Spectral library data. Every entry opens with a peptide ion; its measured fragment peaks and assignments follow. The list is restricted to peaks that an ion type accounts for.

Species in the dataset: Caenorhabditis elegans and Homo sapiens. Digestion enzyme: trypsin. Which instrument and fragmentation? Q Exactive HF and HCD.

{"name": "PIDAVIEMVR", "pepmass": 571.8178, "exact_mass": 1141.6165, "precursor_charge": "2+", "m_z": [84.045, 86.097, 102.056, 104.053, 159.076, 171.112, 175.119, 183.149, 187.072, 201.123, 211.144, 229.118, 231.115, 243.133, 257.161, 274.187, 286.140, 300.154, 326.171, 388.199, 397.208, 399.223, 496.277, 534.271, 647.355, 746.424, 817.462, 932.488, 1045.567], "rel_int": [41, 329, 63, 64, 20, 18, 179, 999, 19, 40, 171, 53, 26, 30, 32, 20, 53, 21, 232, 36, 141, 27, 17, 58, 216, 130, 231, 732, 167], "ion": ["Imm-E-H2O", "Imm-L/I", "Imm-E", "Imm-M", "DA-CO internal", "AV internal", "y1", "a2", "DA internal", "ID-CO internal", "b2", "ID internal", "MV internal", "IE internal", "y2-NH3", "y2", "DAV internal", "IDA internal", "b3", "y3-NH3", "b4", "IDAV internal", "b5", "y4", "y5", "y6", "y7", "y8", "y9"]}
Chance of being right: 0.99